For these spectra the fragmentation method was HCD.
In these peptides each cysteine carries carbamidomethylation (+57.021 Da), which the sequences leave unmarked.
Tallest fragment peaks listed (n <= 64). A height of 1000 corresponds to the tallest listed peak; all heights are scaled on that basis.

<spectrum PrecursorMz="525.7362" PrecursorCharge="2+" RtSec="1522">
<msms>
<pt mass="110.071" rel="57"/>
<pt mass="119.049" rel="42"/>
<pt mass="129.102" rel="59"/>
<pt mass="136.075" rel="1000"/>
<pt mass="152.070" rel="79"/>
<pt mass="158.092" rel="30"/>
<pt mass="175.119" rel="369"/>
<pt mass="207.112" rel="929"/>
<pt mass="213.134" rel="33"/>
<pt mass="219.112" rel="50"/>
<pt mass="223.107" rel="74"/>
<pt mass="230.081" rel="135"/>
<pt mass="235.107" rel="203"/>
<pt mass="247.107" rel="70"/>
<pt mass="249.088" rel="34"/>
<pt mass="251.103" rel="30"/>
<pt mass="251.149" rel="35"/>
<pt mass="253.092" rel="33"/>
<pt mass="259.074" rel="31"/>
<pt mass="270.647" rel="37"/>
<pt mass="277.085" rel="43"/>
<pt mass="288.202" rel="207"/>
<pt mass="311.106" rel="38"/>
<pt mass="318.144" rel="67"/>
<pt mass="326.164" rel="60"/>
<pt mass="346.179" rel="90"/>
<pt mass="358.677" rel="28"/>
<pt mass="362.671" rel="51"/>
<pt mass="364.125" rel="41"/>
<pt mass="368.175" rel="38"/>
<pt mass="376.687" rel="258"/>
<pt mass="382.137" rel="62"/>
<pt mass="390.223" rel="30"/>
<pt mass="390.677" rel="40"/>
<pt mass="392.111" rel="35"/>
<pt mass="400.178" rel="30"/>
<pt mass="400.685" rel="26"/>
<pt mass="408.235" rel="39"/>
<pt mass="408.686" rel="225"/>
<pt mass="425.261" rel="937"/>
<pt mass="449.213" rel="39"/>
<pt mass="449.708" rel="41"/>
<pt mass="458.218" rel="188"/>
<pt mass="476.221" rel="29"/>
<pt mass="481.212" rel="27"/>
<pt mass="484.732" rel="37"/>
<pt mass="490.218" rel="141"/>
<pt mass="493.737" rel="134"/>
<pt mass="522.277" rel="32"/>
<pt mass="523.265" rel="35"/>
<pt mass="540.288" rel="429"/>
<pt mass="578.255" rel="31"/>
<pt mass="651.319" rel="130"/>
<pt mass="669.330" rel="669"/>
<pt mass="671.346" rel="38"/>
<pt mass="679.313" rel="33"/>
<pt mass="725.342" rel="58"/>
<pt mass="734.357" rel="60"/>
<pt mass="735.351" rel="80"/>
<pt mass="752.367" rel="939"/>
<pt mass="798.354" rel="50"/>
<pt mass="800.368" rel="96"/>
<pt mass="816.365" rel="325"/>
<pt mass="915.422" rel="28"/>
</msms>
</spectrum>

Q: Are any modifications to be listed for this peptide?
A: Yes (oxidation on M3).

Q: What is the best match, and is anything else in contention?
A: AYM(ox)EDHLR (99%)

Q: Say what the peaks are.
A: 110.071 immonium H | 136.075 immonium Y | 158.092 y1-NH3 | 175.119 y1 | 207.112 a2 | 235.107 b2 | 249.088 int. M(ox)E-CO | 251.149 int. HL | 253.092 int. DH | 259.074 int. M(ox)E-H2O | 270.647 y4²⁺ | 277.085 int. M(ox)E | 288.202 y2 | 311.106 int. YM(ox) | 318.144 b3-CH4SO | 326.164 y5-H2O²⁺ | 364.125 int. EDH-H2O | 376.687 y6-CH4SO²⁺ | 382.137 int. EDH | 392.111 int. M(ox)ED | 408.235 y3-NH3 | 408.686 y6²⁺ | 425.261 y3 | 458.218 y7-CH4SO²⁺ | 481.212 y7-H2O²⁺ | 490.218 y7²⁺ | 493.737 p-CH4SO²⁺ | 522.277 y4-H2O | 523.265 y4-NH3 | 540.288 y4 | 651.319 y5-H2O | 669.330 y5 | 752.367 y6-CH4SO | 798.354 y6-H2O | 816.365 y6

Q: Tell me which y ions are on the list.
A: y1, y2, y3, y4, y5, y6 and y7.

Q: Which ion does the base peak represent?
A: The signal at m/z 136.075 corresponds to immonium Y, namely the immonium ion of tyrosine.